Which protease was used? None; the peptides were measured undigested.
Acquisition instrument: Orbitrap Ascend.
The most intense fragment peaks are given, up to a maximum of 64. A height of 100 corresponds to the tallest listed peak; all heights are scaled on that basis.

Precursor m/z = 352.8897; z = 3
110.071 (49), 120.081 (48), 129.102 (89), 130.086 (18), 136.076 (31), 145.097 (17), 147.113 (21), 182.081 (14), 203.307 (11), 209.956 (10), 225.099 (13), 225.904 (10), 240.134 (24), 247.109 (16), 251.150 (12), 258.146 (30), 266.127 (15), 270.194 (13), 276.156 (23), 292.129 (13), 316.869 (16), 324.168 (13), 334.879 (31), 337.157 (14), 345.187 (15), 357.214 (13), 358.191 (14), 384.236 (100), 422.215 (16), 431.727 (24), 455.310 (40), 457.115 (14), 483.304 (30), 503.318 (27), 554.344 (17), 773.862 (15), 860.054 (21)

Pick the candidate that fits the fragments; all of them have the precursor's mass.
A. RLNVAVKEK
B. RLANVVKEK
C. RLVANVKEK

Pick A, RLNVAVKEK. Matched b and y ions stand at 7 for A, 5 for B and 5 for C.

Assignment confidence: very high
Annotation: 129.102 -> y1-H2O; 130.086 -> y1-NH3; 147.113 -> y1; 258.146 -> y2-H2O; 270.194 -> b2; 276.156 -> y2; 357.214 -> internal-VKE; 384.236 -> b3; 455.310 -> a4; 483.304 -> b4; 503.318 -> y4; 554.344 -> b5